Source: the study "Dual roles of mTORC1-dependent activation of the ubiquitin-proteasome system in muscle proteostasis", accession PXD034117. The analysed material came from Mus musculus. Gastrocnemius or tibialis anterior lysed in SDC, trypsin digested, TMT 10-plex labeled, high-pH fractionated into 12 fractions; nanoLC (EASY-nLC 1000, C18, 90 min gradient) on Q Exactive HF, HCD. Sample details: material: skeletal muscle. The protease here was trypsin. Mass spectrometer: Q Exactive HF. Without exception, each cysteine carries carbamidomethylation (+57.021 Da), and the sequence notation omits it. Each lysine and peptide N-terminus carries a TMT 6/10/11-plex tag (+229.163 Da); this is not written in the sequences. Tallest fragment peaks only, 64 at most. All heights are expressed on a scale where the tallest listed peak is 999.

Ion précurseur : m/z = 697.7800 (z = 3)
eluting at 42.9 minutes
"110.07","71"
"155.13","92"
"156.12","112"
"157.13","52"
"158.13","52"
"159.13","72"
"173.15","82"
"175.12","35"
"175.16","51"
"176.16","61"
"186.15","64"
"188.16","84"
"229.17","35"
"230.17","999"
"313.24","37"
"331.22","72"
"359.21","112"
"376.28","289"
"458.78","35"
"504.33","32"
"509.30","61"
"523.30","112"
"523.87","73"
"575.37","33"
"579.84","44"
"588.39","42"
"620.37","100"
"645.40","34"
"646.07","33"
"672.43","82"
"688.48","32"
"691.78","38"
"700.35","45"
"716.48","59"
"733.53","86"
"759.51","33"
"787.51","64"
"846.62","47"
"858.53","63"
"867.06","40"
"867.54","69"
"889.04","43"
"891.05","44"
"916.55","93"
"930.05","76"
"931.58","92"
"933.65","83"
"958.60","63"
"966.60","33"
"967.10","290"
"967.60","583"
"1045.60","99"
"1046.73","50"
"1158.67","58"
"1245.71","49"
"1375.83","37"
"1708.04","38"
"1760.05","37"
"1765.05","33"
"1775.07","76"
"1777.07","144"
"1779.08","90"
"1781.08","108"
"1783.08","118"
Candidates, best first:
  EKAEELSLKK [almost certain, 99%]
Matched intensity: 45%
Cleavages seen: 9 of 9
Protein's organism: Mus musculus
Measured neutral mass: 2090.318 Da
Order not shown by the fragments: none
Matched peaks: whole tag = 230.17, a1 = 331.22, b1 = 359.21, y1 = 376.28, b4++ = 458.78, b5++ = 523.30, y5++ = 523.87, b6++ = 579.84, y6++ = 588.39, a2 = 688.48, p-H2O+++ = 691.78, b2 = 716.48, y2 = 733.53, a3 = 759.51, b3 = 787.51, y3 = 846.62, b9++ = 858.53, y9++ = 867.06, b4 = 916.55, y4 = 933.65, b5 = 1045.60, y5 = 1046.73, b6 = 1158.67, b7 = 1245.71